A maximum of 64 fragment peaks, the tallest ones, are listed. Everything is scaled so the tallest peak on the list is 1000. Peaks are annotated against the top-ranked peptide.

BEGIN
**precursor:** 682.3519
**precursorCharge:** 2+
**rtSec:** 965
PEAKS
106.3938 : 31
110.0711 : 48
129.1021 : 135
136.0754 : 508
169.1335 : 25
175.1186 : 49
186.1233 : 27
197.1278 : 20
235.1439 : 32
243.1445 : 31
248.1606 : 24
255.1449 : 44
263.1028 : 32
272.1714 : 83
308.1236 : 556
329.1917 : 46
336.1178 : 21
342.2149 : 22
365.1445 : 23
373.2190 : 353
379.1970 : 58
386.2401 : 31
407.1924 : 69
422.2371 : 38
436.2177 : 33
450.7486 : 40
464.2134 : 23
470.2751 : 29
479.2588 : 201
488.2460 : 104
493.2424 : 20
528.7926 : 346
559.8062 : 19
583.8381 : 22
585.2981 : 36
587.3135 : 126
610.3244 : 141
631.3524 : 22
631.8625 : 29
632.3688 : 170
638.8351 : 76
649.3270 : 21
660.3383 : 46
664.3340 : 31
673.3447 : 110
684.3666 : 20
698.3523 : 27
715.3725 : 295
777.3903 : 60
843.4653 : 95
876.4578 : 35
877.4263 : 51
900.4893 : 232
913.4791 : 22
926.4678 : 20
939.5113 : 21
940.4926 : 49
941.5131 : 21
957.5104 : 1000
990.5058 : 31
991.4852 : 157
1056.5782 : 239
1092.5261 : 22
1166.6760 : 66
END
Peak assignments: y1 +R = 175.1186 | y2 +P = 272.1714 | y3 +T = 373.2190 | y4 +D = 488.2460 | y5 +V = 587.3135 | y6 +Q = 715.3725 | y7 +K = 843.4653 | y7++ = 422.2371 | y8 +G = 900.4893 | y8++ = 450.7486 | y9 +G = 957.5104 | y9++ = 479.2588 | y10 +V = 1056.5782 | y10++ = 528.7926 | y11++ +Y = 610.3244 | y12++ +G = 638.8351 | b3 +SGY = 308.1236 | b4 +V = 407.1924 | b5 +G = 464.2134 | b7 +GK = 649.3270 | b8 +Q = 777.3903 | b9 +V = 876.4578 | b10 +D = 991.4852 | b11 +T = 1092.5261 | y2-NH3 = 255.1449 | y6-NH3 = 698.3523 | a4 = 379.1970 | a5 = 436.2177 | prec-H2O++ = 673.3447 | int. GK = 186.1233 | int. GGK = 243.1445 | int. VGGK = 342.2149 | immonium Y = 136.0754
Proposed sequence: SGYVGGKQVDTPR, probability 0.99
Modified residues: none; Calculated mass: 1362.6892 Da; Precursor mass error: +0.1 ppm; Share of listed intensity explained: 81%; Bond coverage: 12 of 12; Measured neutral mass: 1362.689 Da

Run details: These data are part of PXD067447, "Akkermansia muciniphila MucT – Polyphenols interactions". The sample was prepared from Akkermansia muciniphila ATCC BAA-835. Sample conditions: strain: MucT (ATCC BAA-835); material: cells; medium: basal medium; treatment: vehicle control; time: 21 h. Proteolytic enzyme: trypsin. Mass spectrometer Orbitrap Exploris 480, fragmentation HCD.